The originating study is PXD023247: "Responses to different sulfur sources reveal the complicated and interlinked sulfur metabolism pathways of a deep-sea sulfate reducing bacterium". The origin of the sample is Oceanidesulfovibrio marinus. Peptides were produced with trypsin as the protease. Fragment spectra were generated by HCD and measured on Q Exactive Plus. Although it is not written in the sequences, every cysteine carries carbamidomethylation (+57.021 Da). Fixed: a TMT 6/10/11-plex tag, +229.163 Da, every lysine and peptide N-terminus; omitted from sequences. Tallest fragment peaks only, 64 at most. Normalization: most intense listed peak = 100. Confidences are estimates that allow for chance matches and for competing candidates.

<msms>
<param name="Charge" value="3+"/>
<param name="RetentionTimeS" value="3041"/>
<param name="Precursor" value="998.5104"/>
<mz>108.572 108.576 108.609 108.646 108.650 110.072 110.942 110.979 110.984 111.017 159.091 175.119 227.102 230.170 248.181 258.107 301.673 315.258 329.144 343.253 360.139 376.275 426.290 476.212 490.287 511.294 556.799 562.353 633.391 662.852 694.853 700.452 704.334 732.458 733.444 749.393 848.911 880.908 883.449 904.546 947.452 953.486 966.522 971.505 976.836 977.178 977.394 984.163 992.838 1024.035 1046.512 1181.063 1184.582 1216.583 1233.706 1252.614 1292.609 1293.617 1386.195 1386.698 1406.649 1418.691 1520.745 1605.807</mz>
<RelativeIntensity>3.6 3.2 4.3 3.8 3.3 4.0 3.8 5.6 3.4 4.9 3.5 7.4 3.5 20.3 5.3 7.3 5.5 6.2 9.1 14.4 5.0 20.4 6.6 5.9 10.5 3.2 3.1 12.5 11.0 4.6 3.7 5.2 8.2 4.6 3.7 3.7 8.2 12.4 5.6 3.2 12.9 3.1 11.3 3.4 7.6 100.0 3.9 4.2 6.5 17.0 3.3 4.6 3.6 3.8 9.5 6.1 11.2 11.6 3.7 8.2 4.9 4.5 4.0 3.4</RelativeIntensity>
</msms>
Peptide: LM(ox)PNMDVWRPCDTVETAVAWK
Confidence in the match: 0.98
Mods: oxidation on M2
Formula: C127[13C]8H211N31[15N]2O37S3
Calculated monoisotopic mass: 2992.5015 Da
Bonds covered: 11 of 20
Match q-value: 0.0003
Stretches of unproven order: P3-D6, W8-R9, P10-D12, T13-E15, T16-A17
Annotation: W immonium (159.09) | whole tag (230.17) | a1 (315.26) | b1 (343.25) | y1 (376.28) | b2-CH4SO (426.29) | b2 (490.29) | y2 (562.35) | y3 (633.39) | b9^2 (694.85) | y4 (732.46) | b12^2 (880.91) | b6-CH4SO (883.45) | y6 (904.55) | b6 (947.45) | prec-CH4SO^3 (977.18) | prec-NH3^3 (992.84) | y15^2 (1024.04) | b7 (1046.51) | b18^2 (1181.06) | b19^2 (1216.58) | y9 (1233.71) | y19^2 (1252.61) | y12 (1605.81)